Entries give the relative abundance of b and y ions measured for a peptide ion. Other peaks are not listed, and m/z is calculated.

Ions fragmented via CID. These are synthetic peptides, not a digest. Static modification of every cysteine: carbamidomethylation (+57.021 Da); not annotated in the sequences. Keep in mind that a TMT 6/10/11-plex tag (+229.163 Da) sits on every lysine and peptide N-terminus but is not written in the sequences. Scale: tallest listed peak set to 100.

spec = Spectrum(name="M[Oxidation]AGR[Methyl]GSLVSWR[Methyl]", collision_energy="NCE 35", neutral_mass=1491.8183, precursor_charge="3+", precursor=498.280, mz_array=[652.853,559.813,558.817,561.314,462.246,466.763,189.135,818.452,338.194,761.430,674.398,819.434,523.299,516.297,505.264,366.705,377.206,410.221,675.381,375.214,448.243,732.402,337.703,231.627,1118.619,188.111,281.161,381.219,409.730,932.518,1031.587], intensity_array=[100,78,67,61,59,51,45,43,28,25,23,23,17,16,15,12,12,10,10,9,8,7,4,3,3,2,2,2,2,1,1], ann=["b10^2","b9^2","y10^2","y4","y3","b7^2","y1","y7","b4^2","y6","y5","b6","y9^2","b8^2","b3","b5^2","b1","b6^2","b4","y2","b2","b5","y5^2","y3^2","b9","y2^2","y4^2","y6^2","y7^2","b7","b8"])

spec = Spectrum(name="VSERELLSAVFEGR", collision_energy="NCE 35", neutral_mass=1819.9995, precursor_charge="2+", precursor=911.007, mz_array=[878.473,1589.874,795.440,638.854,657.385,730.919,823.951,1120.600,991.557,545.313,1646.895,607.320,830.457,1313.763,701.414,765.389,329.239,678.357,1214.694,607.851,1056.625,1276.701,1460.831,703.375,416.271,508.251,746.891,1143.657,572.332,943.541,528.816,361.183,1492.775,1405.743], intensity_array=[100,49,41,35,33,32,32,29,28,23,20,19,16,16,15,15,13,13,12,11,11,11,11,10,9,7,7,7,6,5,4,3,3,2], ann=["y8","b12","b12^2","y11^2","b10^2","b11^2","b13^2","y10","y9","b3","b13","y5","b5","b10","b4","y7","b1","y6","b9","b9^2","b7","y11","b11","y12^2","b2","y4","y13^2","b8","b8^2","b6","b7^2","y3","y13","y12"])

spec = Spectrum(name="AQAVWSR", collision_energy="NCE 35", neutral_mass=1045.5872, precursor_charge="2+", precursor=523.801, mz_array=[599.371,785.451,500.303,872.483,746.394,429.266,301.207,175.119,618.336,448.230,547.299,262.151,274.153], intensity_array=[100,46,42,29,26,19,17,15,14,10,8,3,3], ann=["b4","b5","b3","b6","y6","b2","b1","y1","y5","y3","y4","y2","y4^2"])

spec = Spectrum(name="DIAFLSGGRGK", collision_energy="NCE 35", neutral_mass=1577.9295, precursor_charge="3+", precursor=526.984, mz_array=[676.387,617.877,433.297,345.197,561.335,573.827,789.471,458.281,703.441,790.473,876.503,376.276,452.282,529.318,602.338,352.224,395.740,903.557,990.546,323.714,933.524,1050.626,188.642,1121.663,295.203], intensity_array=[100,86,74,47,44,44,35,34,29,24,17,13,11,11,10,8,8,5,4,3,3,3,2,2,1], ann=["b4","y10^2","y2","b1","y9^2","b9^2","b5","b2","y5","y6","b6","y1","y7^2","b3","b10^2","y5^2","y6^2","y7","b8","y4^2","b7","y8","y1^2","y9","y3^2"])

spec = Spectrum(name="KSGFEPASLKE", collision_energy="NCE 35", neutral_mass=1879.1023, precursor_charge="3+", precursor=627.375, mz_array=[504.300,873.524,588.345,505.318,552.826,705.434,439.779,1007.593,776.472,366.244,437.266,688.403,878.550,631.861,575.321,587.428,674.460,337.734,731.482,867.032,1002.567,294.218,1293.689], intensity_array=[100,52,26,19,18,17,14,12,7,6,5,5,5,4,3,3,3,2,2,2,2,1,1], ann=["b5^2","y6","b7^2","y2","b6^2","y4","b4^2","b5","y5","b3^2","y6^2","b9^2","b4","b8^2","y8^2","b1","b2","b2^2","b3","b10^2","y7","b1^2","y10"])

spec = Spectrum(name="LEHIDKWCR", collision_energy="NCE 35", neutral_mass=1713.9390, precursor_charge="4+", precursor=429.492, mz_array=[497.261,553.803,305.182,472.297,609.356,439.747,415.224,419.237,521.229,398.913,361.724,369.537,514.283,343.254,460.940,622.332,175.119,335.150], intensity_array=[100,73,33,29,25,20,13,8,8,6,5,4,4,3,2,2,1,1], ann=["y5^2","y6^2","b3^2","b2","b3","y4^2","y7^3","b5^2","y3","b6^3","b4^2","y6^3","b8^3","b1","b7^3","y7^2","y1","y2"])

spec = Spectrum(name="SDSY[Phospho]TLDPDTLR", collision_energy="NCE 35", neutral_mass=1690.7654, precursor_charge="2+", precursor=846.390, mz_array=[1091.450,601.330,389.251,432.229,1303.529,1260.551,976.423,716.357,829.441,930.489], intensity_array=[100,98,16,7,6,5,3,2,1,1], ann=["b7","y5","y3","b2","b9","y10","b6","y6","y7","y8"])

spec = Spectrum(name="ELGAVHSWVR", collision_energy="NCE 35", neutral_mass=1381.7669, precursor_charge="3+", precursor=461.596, mz_array=[547.299,699.424,342.682,600.355,418.745,684.358,529.318,175.119,392.217,604.835,555.301,359.213,274.187,427.735,512.788,230.637,472.297,783.426], intensity_array=[100,93,72,64,51,34,15,10,7,7,6,5,4,4,3,2,2,1], ann=["y4","b5","y5^2","b4","b6^2","y5","b3","y1","y6^2","b9^2","b8^2","b1","y2","y7^2","y9^2","y3^2","b2","y6"])

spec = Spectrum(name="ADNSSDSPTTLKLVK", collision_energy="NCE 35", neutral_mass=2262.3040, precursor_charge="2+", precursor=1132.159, mz_array=[819.368,1444.950,722.979,924.546,944.525,1357.918,894.991,945.686,838.449,416.234,376.276,906.400,1848.084,982.059,588.428,1788.974,475.344,679.463,824.008,1058.770,1159.818,1318.632,1888.043,1104.501,1260.865,1559.977,1675.890,530.277,617.309,1647.009,704.341,867.524,1003.453,1734.041,1963.111,1205.548], intensity_array=[100,98,38,36,23,19,18,18,14,13,11,11,10,9,8,7,6,6,6,6,6,6,6,5,5,5,5,4,4,4,3,3,3,3,3,2], ann=["b6","y9","y9^2","y13^2","b14^2","y8","b13^2","y4","b12^2","b2","y1","b7","y13","y14^2","y3","b13","y2","y8^2","y11^2","y5","y6","b11","b14","b9","y7","y10","b12","b3","b4","y11","b5","y12^2","b8","y12","y14","b10"])

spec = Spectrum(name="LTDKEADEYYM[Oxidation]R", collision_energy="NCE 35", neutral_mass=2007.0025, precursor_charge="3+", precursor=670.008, mz_array=[616.350,559.329,725.348,523.318,680.872,762.403,777.324,843.935,648.281,917.453], intensity_array=[100,36,27,18,18,18,18,18,9,9], ann=["b7^2","b3","y9^2","b5^2","b8^2","b9^2","y5","b10^2","y4","b11^2"])

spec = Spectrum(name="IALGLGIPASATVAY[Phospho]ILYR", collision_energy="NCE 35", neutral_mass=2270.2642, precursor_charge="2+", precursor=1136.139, mz_array=[1404.692,867.586,754.502,697.481,584.397,1574.798,1078.533,527.375,414.291,1236.602,1307.640,1744.903,878.417,1035.676,343.254,977.486,1517.776,1687.882,1929.025,1149.570,1193.745,1294.793,1857.987,564.350,807.380,1122.708,1393.862,1464.899,451.266,964.639,1707.928], intensity_array=[100,75,57,18,17,17,15,12,9,9,9,9,7,7,4,4,4,4,4,3,3,3,3,2,2,2,2,2,1,1,1], ann=["y12","b7","b6","b5","b4","y14","y8","b3","b2","y10","y11","y16","y6","b9","b1","y7","y13","y15","y18","y9","b11","b12","y17","y4","y5","b10","b13","b14","y3","b8","b15"])